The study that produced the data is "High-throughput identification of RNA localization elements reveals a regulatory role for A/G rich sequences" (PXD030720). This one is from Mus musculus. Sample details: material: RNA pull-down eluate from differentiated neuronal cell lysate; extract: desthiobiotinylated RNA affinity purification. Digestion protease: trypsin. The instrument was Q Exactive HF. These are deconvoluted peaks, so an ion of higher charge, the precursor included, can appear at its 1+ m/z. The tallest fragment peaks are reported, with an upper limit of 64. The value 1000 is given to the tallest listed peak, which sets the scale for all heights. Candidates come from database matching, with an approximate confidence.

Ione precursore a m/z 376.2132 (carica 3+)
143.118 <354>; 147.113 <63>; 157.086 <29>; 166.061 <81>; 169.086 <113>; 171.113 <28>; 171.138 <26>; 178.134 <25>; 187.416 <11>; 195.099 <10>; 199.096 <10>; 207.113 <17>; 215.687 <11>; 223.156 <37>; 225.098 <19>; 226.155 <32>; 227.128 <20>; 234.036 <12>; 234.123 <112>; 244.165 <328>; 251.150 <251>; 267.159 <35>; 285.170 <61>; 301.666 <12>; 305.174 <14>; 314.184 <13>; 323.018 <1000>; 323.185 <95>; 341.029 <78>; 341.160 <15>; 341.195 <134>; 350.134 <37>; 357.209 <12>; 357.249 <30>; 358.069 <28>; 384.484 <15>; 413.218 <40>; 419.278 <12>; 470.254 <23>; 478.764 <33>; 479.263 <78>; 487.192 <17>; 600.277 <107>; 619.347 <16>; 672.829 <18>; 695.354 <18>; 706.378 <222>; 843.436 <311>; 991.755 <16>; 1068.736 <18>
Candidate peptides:
  GLLHSFDLPK - 0.99
Modified residues: none
Elemental formula: C53H83N13O14
Precursor mass error: -0.4 ppm
Share of listed intensity explained: 38%
Backbone bonds with an ion: 8 of 9
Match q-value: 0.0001
Organism: Mus musculus
Precursor neutral mass: 1125.618 Da
Residues the ladder does not order: F6-D7
Peak labels: 143.118 is a2 | 244.165 is y2 | 843.436 is y7 | 706.378 is y6 | 147.113 is y1 | 413.218 is y7-H2O++ | 350.134 is int(SFD) | 478.764 is y8++ | 226.155 is y2-H2O | 357.249 is y3 | 171.113 is b2 | 470.254 is y8-NH3++ | 487.192 is int(HSFD) | 619.347 is y5 | 357.209 is y9+++ | 301.666 is y5-NH3++